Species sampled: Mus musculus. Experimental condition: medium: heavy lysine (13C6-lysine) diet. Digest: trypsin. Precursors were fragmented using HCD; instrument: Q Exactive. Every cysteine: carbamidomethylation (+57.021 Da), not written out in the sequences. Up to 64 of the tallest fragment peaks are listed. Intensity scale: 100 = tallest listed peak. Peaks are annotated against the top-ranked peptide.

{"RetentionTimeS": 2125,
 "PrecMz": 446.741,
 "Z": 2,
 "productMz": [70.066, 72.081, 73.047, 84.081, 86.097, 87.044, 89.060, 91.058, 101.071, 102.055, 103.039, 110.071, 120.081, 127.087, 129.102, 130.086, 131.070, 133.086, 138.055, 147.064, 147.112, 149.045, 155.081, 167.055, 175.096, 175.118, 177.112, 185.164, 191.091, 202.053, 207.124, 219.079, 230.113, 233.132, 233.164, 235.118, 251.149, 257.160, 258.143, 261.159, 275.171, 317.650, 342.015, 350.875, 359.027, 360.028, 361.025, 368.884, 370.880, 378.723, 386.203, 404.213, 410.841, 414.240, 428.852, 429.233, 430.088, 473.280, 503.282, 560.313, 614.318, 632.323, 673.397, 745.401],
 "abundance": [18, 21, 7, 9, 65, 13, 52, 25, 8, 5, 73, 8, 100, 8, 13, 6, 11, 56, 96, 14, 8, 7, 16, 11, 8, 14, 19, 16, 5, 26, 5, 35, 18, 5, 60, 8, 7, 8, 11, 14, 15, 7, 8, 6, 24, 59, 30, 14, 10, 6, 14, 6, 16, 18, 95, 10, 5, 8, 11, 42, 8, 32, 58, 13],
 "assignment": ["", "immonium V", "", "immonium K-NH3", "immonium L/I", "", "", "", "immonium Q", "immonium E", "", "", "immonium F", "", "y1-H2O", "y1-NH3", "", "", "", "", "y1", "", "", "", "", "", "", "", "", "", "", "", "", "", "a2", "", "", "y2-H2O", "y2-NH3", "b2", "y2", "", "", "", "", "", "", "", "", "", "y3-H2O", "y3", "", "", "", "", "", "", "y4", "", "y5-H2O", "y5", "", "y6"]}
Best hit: FLEVEQK
Assignment confidence: very strong, 99%
Mods: none | Chemical formula: C41H65N9O13 | Monoisotopic mass: 891.4702 Da | Bonds covered: 6 of 6 | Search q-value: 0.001 | Organism: Mus musculus | Observed mass: 891.467 Da